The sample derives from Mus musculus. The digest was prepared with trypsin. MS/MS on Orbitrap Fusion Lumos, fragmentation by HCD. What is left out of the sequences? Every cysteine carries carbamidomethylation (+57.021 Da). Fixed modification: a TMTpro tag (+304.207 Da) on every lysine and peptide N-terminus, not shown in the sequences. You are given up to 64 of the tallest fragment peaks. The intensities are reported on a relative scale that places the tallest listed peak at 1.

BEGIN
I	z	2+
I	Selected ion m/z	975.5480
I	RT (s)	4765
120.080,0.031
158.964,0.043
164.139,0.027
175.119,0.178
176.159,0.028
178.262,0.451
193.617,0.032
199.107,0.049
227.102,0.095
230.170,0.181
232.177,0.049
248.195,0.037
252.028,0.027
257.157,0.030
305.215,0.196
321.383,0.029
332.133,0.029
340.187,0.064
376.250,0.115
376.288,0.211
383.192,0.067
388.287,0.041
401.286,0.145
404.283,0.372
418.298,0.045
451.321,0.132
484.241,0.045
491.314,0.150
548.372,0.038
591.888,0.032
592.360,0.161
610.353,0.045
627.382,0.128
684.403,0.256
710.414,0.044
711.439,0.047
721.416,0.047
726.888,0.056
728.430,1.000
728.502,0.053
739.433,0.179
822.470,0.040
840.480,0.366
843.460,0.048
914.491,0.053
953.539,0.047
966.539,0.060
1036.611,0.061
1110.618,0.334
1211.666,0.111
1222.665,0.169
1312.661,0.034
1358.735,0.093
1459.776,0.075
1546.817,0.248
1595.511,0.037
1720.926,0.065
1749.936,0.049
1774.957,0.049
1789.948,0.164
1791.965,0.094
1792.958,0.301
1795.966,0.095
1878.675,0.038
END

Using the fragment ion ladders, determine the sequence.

The precursor at m/z 975.5480 with charge 2+ has a neutral mass of 1949.081 Da.

Start at 19.018 (water plus a proton) and follow the y series from the C-terminus:
y1 175.119: +156.101 = R
y3 401.286: +226.167 = tentatively L/I + L/I
y5 627.382: +226.096 = a gap that could be E + P
y6 728.430: +101.048 = T
y7 843.460: +115.030 = D
y8 914.491: +71.031 = A
y10 1110.618: +196.127 = a gap that could be P + V
y11 1211.666: +101.048 = T
y12 1358.735: +147.069 = F
y13 1459.776: +101.041 = T
y14 1546.817: +87.041 = S
Intact peptide (MH+) less the final y ion: 403.27 = V with the terminal +304.21

Here is the b series, read from the N-terminus and starting from a proton (1.007):
b1 404.283: +403.276 = V with the terminal +304.21
b2 491.314: +87.031 = S
b3 592.360: +101.046 = T
b4 739.433: +147.073 = F
b5 840.480: +101.047 = T
b7 1036.611: +196.131 = a gap that could be P + V
b9 1222.665: +186.054 = a gap that could be A + D, or E + G

Result: VSTFT[196.131 Da]ADT[226.096 Da][226.167 Da]R, incomplete where a mass is shown.

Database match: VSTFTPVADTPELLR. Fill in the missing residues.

PV weighs 196.121, for the gap of 196.131.
PE weighs 226.095, for the gap of 226.096.
LL weighs 226.168, for the gap of 226.167.
Calculated mass 1949.079 Da; observed 1949.081 Da.

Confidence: near certain
Peak labels:
mz,ion
175.119,y1
401.286,y3
627.382,y5
728.430,y6
843.460,y7
914.491,y8
1110.618,y10
1211.666,y11
1358.735,y12
1459.776,y13
1546.817,y14
404.283,b1
491.314,b2
592.360,b3
739.433,b4
840.480,b5
1036.611,b7
1222.665,b9
610.353,y5-NH3
710.414,y6-H2O
721.416,b4-H2O
822.470,b5-H2O
376.288,a1
711.439,a4
966.539,precursor-H2O 2+
199.107,internal-TP
227.102,internal-PE
340.187,internal-PEL
383.192,internal-PVAD
484.241,internal-PVADT
120.080,immonium F
305.215,whole tag